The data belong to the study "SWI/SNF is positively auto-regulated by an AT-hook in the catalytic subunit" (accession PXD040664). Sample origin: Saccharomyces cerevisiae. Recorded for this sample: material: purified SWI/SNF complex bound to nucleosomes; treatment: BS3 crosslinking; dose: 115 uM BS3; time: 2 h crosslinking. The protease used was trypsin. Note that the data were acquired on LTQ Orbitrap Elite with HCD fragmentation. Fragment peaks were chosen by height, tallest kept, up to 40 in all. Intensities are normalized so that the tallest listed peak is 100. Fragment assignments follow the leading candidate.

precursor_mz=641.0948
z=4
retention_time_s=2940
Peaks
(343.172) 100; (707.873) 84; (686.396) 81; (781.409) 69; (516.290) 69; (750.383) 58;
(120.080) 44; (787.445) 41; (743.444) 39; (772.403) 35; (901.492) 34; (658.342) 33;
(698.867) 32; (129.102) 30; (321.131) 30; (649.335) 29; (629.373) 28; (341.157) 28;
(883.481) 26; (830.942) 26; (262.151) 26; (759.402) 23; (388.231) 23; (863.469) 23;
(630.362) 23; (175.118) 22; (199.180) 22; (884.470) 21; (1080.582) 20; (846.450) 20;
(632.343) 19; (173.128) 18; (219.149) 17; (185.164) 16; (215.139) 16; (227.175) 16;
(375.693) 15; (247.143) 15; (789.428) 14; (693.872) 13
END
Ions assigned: {"y1": 175.118, "y3": 388.231, "y4": 516.290, "y5": 629.373, "y6": 686.396, "y7": 787.445, "y8": 901.492, "b11^2+": 658.342, "b12^2+": 707.873, "b13^2+": 781.409, "b14^2+": 830.942, "y8-18": 883.481, "y8-17": 884.470, "b11-18^2+": 649.335, "b12-18^2+": 698.867, "b13-18^2+": 772.403, "a2": 215.139, "internal-VF-28": 219.149, "internal-VF": 247.143, "Imm-F": 120.080}
Candidate sequences:
  EIKELEHLHDAVFVNTGLQNVR | 0.90
Calculated mass: 2560.3398 Da
Taxon: Saccharomyces cerevisiae
Precursor neutral mass: 2560.350 Da
Cleavage: one end was not made by the enzyme